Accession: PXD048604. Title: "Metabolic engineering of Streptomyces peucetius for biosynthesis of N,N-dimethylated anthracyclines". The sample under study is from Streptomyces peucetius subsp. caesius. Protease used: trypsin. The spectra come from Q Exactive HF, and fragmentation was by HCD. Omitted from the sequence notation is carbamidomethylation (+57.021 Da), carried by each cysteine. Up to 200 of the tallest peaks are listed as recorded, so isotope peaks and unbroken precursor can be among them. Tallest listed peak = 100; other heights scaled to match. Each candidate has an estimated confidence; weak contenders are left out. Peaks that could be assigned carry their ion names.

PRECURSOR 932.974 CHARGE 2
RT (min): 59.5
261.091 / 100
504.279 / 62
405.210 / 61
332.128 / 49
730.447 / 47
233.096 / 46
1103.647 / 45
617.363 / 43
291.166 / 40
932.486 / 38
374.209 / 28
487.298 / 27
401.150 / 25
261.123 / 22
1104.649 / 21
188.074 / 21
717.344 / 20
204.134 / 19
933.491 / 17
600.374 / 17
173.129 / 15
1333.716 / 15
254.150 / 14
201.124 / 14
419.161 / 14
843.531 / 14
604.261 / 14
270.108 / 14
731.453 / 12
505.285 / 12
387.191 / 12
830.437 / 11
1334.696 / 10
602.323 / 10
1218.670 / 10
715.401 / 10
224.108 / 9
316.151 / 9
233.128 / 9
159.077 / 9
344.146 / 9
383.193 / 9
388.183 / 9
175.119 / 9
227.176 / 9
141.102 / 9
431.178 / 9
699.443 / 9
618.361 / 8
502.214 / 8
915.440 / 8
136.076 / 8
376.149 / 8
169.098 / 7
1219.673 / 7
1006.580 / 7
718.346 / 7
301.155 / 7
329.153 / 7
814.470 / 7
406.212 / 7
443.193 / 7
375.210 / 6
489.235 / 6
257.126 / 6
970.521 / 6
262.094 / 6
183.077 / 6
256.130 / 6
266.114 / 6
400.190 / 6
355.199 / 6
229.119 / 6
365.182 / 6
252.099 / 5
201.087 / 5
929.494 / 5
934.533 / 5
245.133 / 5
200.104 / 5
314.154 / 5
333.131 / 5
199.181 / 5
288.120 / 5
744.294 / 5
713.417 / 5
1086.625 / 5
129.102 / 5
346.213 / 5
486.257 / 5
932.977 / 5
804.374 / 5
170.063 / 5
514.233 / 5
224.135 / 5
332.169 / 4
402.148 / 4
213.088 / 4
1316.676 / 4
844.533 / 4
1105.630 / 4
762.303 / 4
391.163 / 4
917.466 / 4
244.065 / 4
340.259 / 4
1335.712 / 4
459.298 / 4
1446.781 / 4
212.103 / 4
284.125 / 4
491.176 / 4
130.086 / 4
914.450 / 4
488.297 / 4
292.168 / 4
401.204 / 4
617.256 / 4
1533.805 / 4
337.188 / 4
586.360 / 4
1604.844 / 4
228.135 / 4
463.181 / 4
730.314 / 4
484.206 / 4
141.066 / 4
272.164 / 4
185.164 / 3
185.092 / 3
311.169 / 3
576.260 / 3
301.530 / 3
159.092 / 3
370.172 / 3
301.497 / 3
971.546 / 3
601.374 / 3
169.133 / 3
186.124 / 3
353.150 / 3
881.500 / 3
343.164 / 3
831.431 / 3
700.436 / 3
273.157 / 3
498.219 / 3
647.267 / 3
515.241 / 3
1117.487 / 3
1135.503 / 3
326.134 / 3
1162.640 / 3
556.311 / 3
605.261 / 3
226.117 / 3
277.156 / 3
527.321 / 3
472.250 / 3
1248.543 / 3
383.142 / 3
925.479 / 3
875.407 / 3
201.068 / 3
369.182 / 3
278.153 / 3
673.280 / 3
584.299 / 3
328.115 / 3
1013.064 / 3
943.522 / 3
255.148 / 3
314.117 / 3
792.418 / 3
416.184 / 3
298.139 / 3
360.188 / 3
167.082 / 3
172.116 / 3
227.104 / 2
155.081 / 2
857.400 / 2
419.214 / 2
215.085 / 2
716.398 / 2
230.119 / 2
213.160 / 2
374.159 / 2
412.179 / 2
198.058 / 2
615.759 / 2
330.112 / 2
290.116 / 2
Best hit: not identified
Neutral mass: 1863.933 Da